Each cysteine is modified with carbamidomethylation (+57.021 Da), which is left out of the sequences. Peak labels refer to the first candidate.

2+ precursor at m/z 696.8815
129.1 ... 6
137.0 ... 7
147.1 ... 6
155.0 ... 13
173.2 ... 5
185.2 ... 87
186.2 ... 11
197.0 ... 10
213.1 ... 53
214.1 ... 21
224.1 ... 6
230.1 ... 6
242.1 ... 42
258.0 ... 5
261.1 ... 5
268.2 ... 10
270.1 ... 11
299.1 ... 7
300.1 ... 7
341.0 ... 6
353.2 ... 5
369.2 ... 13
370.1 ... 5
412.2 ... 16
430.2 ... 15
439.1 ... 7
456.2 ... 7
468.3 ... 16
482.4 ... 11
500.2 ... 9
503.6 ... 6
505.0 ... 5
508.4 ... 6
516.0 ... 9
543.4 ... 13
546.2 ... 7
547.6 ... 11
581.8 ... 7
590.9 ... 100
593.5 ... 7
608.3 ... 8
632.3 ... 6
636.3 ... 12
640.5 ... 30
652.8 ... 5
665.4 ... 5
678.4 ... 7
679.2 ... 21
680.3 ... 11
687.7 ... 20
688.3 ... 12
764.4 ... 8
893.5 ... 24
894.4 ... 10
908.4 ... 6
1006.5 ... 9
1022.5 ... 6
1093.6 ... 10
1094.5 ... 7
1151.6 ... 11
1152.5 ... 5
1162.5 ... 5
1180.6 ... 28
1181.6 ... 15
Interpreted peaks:
* 137.0 = y1-H2O
* 155.0 = y1
* 185.2 = a2
* 213.1 = b2
* 224.1 = y2-H2O
* 242.1 = y2
* 300.1 = b3
* 353.2 = y3-H2O
* 369.2 = b4-H2O
* 500.2 = y4
* 547.6 = y9²⁺
* 581.8 = y10-H2O²⁺
* 590.9 = y10²⁺
* 636.3 = y5
* 640.5 = y11²⁺
* 687.7 = p-H2O²⁺
* 764.4 = y6
* 893.5 = b8 or y7
* 1006.5 = y8
* 1022.5 = b9
* 1093.6 = y9
* 1094.5 = y9 M+1
* 1151.6 = b10
* 1152.5 = b10 M+1
* 1162.5 = y10-H2O
* 1180.6 = y10
* 1181.6 = y10 M+1
Sequence: IVSSIEQK[Label:13C(6)15N(2)]EESK[Label:13C(6)15N(2)]
Match confidence: almost certain, 99%
PTMs: a heavy SILAC label on K8 and a heavy SILAC label on K12
Precursor mass error: +0.4 ppm
Matched intensity: 63%
Bond coverage: 10 of 11
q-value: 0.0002
Neutral mass: 1391.748 Da
Stretches of unproven order: I5-E6

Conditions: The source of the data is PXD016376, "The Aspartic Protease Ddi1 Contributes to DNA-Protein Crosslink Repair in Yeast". The sample originates from Saccharomyces cerevisiae. The study asks whether the conserved aspartic protease Ddi1 helps repair DNA-protein crosslinks in budding yeast. Chromatin from yeast lacking WSS1 and DDI1, complemented with either wild-type DDI1 or the protease-dead ddi1-D220A and treated with hydroxyurea, was compared by SILAC proteomics. Conditions of this sample: material: chromatin fraction. Proteins were subjected to digestion with trypsin. Acquired on Orbitrap Fusion with HCD. Fragment tolerance: 0.5 m/z.